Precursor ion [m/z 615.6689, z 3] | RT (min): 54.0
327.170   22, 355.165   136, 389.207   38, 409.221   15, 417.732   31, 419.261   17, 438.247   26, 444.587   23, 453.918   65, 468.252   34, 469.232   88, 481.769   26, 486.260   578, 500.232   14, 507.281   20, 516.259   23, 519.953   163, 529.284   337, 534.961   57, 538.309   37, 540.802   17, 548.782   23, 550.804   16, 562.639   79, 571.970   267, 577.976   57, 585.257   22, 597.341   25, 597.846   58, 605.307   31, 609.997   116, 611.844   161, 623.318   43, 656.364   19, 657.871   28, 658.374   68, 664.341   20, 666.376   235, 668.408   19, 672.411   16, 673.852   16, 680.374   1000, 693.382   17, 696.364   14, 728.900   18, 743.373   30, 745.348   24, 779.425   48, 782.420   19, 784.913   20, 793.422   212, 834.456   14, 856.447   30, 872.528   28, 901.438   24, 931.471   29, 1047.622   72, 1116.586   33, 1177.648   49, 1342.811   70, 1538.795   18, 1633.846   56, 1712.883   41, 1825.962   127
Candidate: VRTGTYRQLFHPEQL (99%)
Modified residues: none; Mass error: +8.4 ppm; Bond coverage: 7 of 14; Precursor neutral mass: 1843.985 Da; Order taken from the database: V1-R7, Q14-L15
Annotation: 355.17 int. PEQ | 389.21 y3 | 409.22 b7-NH3++ | 417.73 b7++ | 468.25 y4-H2O | 469.23 y4-NH3 | 481.77 b8++ | 486.26 y4 | 538.31 b9++ | 605.31 y5-H2O | 610.00 prec-NH3+++ | 611.84 b10++ | 623.32 y5 | 680.37 b11++ | 728.90 b12++ | 784.91 b13-NH3++ | 793.42 b13++

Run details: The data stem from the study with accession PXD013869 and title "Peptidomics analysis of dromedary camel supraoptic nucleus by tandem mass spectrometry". The sample material stems from Camelus dromedarius. The sample: run type: fraction series; material: supraoptic nucleus; setting: winter; extract: aqueous 2,5-dihydroxybenzoic acid extract, C18 HPLC fraction. The peptides were analyzed without enzymatic digestion. MS/MS acquired on impact HD.